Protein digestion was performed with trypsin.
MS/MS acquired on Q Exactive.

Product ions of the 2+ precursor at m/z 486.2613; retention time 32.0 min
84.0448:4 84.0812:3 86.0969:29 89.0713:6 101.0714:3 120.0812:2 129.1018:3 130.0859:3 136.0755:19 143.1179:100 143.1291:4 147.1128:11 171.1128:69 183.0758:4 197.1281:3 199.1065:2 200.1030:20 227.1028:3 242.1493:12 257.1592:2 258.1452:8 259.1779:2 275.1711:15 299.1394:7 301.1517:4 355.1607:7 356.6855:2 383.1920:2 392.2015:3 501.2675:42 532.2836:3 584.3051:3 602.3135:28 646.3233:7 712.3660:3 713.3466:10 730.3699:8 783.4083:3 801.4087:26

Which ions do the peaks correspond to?
147.11 -> y1 | 275.17 -> y2 | 501.27 -> y4 | 602.31 -> y5 | 730.37 -> y6 | 801.41 -> y7 | 171.11 -> b2 | 242.15 -> b3 | 129.10 -> y1-H2O | 130.09 -> y1-NH3 | 257.16 -> y2-H2O | 258.15 -> y2-NH3 | 584.31 -> y5-H2O | 712.37 -> y6-H2O | 713.35 -> y6-NH3 | 356.69 -> y6-H2O++ | 392.20 -> y7-H2O++ | 143.12 -> a2 | 199.11 -> internal-TP | 200.10 -> internal-AQ | 227.10 -> internal-PE | 301.15 -> internal-AQT | 355.16 -> internal-PEQ | 84.04 -> Imm-E-H2O | 84.08 -> Imm-K-NH3 | 86.10 -> Imm-L/I | 101.07 -> Imm-Q

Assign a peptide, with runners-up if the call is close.
1) GLAQTPEQK (confident, 99%)

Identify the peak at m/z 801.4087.
For m/z 801.4087, the assignment is y7: the last 7 residues (AQTPEQK), charge 1+.

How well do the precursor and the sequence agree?
m/z calculated: 486.2615. Resulting error: -0.3 ppm.

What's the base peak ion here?
m/z 143.1179 is identified as a2, representing the first 2 residues (GL), charge 1+, minus CO.